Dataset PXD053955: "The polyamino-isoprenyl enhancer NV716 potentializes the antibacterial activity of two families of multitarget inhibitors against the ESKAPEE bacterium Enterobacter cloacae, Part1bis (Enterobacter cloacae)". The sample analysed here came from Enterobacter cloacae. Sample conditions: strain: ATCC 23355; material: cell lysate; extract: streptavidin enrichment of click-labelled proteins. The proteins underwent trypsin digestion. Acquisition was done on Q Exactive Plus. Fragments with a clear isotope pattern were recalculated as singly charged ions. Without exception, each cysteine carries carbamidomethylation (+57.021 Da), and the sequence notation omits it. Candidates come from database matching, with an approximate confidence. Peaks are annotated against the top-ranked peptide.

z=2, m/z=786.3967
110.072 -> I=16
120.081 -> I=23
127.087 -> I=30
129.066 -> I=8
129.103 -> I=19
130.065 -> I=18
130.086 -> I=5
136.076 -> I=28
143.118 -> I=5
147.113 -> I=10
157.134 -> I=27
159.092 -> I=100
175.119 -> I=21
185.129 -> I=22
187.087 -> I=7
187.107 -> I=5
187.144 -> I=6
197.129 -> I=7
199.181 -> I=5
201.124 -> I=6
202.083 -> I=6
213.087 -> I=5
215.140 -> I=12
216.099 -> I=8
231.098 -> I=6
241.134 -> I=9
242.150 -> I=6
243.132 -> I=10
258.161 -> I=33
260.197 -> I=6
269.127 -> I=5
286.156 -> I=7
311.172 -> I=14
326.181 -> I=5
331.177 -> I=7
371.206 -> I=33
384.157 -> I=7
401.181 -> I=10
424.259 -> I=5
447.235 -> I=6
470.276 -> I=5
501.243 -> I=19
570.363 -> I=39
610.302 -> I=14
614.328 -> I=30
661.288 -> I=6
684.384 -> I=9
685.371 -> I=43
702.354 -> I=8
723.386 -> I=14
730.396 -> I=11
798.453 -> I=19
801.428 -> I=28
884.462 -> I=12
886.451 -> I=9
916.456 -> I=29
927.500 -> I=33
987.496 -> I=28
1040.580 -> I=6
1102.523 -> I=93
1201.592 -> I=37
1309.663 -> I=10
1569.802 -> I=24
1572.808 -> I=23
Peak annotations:
y1	147.11
y2	260.20
y5	570.36
y6	730.40
y7	801.43
y8	916.46
y9	987.50
y10	1102.52
y11	1201.59
b2	185.13
b3	371.21
b4	470.28
y1-H2O	129.10
y1-NH3	130.09
a2	157.13
int WV-CO	258.16
int WV	286.16
int PNV	311.17
int WVD	401.18
int PNVI	424.26
imm. W	159.09
Sequence: AIWVDADACPNVIK (confidence 99%)
Modifications: only the fixed ones; Chemical formula: C70H110N18O21S; Precursor error: -1.6 ppm; Observed mass: 1570.779 Da; Order not fixed by the main ion series: A1-I2, P10-V12